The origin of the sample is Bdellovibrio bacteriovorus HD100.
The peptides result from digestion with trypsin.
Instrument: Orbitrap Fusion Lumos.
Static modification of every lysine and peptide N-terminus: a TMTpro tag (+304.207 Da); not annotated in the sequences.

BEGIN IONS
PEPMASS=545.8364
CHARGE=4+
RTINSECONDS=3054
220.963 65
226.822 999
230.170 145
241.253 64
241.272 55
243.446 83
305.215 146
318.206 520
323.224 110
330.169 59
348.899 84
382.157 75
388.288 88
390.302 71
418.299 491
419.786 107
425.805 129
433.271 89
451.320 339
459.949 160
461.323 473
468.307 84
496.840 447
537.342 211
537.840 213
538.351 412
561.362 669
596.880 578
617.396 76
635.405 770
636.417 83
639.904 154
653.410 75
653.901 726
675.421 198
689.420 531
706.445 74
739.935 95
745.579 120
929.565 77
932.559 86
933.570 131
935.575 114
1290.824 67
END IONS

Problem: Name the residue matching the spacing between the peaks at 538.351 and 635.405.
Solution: The distance between the peaks is 97.054, which fits the residue mass of proline (P), 97.053.

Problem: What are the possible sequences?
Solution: LKAAEANAPAPSK
Confidence: near certain, 99%

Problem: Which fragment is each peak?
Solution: whole tag at 305.215, y3²⁺ at 318.206, a1 at 390.302, b1 at 418.299, b2²⁺ at 425.805, y1 at 451.320, b3²⁺ at 461.323, b4²⁺ at 496.840, y2 at 538.351, b5²⁺ at 561.362, b6²⁺ at 596.880, y3-H2O at 617.396, y3 at 635.405, b7²⁺ at 653.901, b8²⁺ at 689.420, y4 at 706.445

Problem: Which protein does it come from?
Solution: Uncharacterized protein (Bd0147, Q6MRE0), residues 276 to 288.

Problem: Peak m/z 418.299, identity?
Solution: m/z 418.299 is labelled b1, which refers to the first residue (L), charge 1+.

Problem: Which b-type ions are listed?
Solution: b1, b2, b3, b4, b5, b6, b7 and b8.